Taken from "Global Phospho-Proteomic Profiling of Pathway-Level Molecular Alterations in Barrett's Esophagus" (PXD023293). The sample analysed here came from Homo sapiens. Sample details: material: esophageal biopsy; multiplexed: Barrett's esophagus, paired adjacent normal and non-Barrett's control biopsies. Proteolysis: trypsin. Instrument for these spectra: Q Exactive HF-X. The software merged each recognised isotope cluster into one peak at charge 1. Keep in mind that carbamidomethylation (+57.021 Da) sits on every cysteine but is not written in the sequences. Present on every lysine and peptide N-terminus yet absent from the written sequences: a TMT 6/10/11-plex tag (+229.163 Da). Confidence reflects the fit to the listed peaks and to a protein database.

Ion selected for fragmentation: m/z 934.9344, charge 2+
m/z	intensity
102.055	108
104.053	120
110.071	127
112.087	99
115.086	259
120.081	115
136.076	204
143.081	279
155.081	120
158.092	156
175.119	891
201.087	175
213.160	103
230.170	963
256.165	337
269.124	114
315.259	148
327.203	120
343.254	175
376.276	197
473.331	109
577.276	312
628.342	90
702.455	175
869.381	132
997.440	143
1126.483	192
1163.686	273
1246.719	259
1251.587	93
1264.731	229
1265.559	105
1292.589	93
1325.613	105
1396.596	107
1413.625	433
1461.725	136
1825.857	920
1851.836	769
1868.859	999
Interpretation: M[+15.9949]EEYAREPCPWR [90%]
Modifications: oxidation on M1 | Theoretical neutral mass: 1867.8548 Da | Error: -0.3 ppm | Share of listed intensity explained: 36% | Neutral mass: 1867.854 Da | Residues the ladder does not order: M1-A5, R6-P8, C9-W11
Matched peaks:
102.055	108	E immonium
104.053	120	M immonium
110.071	127	?
112.087	99	R-NH3 immonium
115.086	259	?
120.081	115	?
136.076	204	Y immonium
143.081	279	?
155.081	120	?
158.092	156	y1-NH3
175.119	891	y1
201.087	175	?
213.160	103	?
230.170	963	cleaved tag
256.165	337	?
269.124	114	?
315.259	148	?
327.203	120	?
343.254	175	?
376.276	197	?
473.331	109	?
577.276	312	?
628.342	90	?
702.455	175	?
869.381	132	b5
997.440	143	?
1126.483	192	?
1163.686	273	?
1246.719	259	?
1251.587	93	b8
1264.731	229	?
1265.559	105	?
1292.589	93	?
1325.613	105	?
1396.596	107	?
1413.625	433	?
1461.725	136	?
1825.857	920	?
1851.836	769	?
1868.859	999	parent